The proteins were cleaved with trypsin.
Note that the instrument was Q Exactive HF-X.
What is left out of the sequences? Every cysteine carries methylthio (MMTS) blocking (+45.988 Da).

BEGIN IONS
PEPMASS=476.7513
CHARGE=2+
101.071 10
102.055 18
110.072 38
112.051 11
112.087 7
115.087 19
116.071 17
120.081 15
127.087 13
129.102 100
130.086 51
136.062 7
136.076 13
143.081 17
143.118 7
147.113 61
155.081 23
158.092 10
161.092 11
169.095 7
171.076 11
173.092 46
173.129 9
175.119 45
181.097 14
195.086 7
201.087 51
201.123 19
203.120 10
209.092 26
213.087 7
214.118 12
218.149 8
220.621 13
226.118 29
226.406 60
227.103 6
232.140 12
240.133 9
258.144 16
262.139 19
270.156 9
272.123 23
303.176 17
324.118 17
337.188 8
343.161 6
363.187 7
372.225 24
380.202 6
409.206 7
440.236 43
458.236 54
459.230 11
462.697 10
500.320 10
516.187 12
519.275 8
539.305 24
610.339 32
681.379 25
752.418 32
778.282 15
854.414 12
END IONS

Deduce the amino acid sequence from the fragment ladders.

Precursor at m/z 476.7513 and 2+, hence neutral mass 951.488 Da.

y series read C-terminus first; origin at water plus a proton (19.018):
y1 175.119: +156.101 = R
y ion 303.176: +128.057 = possibly Q, or A + G (order not shown)
y ion 440.236: +137.060 = H
y ion 539.305: +99.069 = V
y ion 610.339: +71.034 = A
y ion 681.379: +71.040 = A
y ion 752.418: +71.039 = A
Whole peptide (MH+) minus the last y ion: 200.08 = possibly A + E (order not shown)

From the N-terminus, the b series, with one proton (1.007) as its origin:
b2 201.087: +200.080 = possibly A + E (order not shown)
b3 272.123: +71.036 = A
b4 343.161: +71.038 = A

Combined: [gap 200.080]AAAVH[gap 128.057]R. These steps give only the mass of each gap.

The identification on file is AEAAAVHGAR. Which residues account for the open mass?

The gap of 200.080 is AE, calculated 200.080.
The gap of 128.057 is GA, calculated 128.059.
Total: 951.489 Da calculated, 951.488 Da from the precursor.

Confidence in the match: 99%
Fragment assignments: Imm-E = 102.055 | Imm-H = 110.072 | Imm-R-NH3 = 112.087 | y1-NH3 = 158.092 | a2 = 173.092 | y1 = 175.119 | b2 = 201.087 | internal AAA = 214.118 | y5++ = 270.156 | b3 = 272.123 | y3 = 303.176 | b4 = 343.161 | y4 = 440.236 | y5 = 539.305 | y6 = 610.339 | y7 = 681.379 | y8 = 752.418